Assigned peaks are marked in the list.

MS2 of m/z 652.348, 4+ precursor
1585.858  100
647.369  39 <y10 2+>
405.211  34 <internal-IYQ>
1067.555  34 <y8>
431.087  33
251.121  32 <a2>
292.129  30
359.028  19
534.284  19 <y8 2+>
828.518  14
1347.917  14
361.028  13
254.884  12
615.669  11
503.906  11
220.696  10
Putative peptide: MFISTVETIYQIIPYYEALRR
Certainty: 60%

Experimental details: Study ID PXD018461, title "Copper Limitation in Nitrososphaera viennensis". This one is from Nitrososphaera viennensis EN76. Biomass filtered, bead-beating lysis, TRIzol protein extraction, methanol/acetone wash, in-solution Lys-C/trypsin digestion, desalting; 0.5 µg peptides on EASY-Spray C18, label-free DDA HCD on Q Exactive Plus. Sample details: strain: EN76; material: cells; treatment: copper limitation (TETA chelator); time: 13 days; extract: TRIzol protein extract. The peptides come from proteins digested with trypsin. Acquired on Q Exactive Plus. Where isotope peaks gave a fragment's charge, it was converted to its singly charged m/z.